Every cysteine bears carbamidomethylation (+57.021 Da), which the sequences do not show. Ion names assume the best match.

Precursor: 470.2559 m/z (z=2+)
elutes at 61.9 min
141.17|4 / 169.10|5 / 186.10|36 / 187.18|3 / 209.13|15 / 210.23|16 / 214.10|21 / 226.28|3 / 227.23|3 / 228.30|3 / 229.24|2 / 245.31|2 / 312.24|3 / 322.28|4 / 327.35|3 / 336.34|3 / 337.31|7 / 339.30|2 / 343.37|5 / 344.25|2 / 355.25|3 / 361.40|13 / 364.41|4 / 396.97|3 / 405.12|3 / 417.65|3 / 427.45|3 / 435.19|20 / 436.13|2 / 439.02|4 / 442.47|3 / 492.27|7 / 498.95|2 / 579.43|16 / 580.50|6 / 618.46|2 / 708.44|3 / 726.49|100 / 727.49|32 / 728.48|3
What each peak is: 322.28 is y2 | 435.19 is y3 | 492.27 is y4 | 579.43 is y5 | 726.49 is y6 | 214.10 is b2 | 361.40 is b3 | 618.46 is b6 | 708.44 is y6-H2O | 343.37 is b3-H2O | 186.10 is a2 | 436.13 is y3 iso1 | 580.50 is y5 iso1 | 727.49 is y6 iso1
Possible peptides:
  NVFSGIFR - 99%
Modifications: none | Monoisotopic mass: 938.4974 Da | Error: -0.2 ppm | Precursor neutral mass: 938.497 Da

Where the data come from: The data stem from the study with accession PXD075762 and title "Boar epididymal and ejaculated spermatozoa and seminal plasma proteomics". The sample is from Sus scrofa domesticus. SDS protein extraction, SDS-PAGE (4-20%) cut into 20 bands, in-gel digestion, C18 zip-tip cleanup; nanoLC (PepMap C18 50 cm, 90 min gradient) on LTQ Orbitrap Velos, positive DDA top-20 CID. Proteins were digested with trypsin. The spectra come from LTQ Orbitrap Velos, and fragmentation was by CID. Fragments were measured at unit resolution, so match them within 0.5 m/z.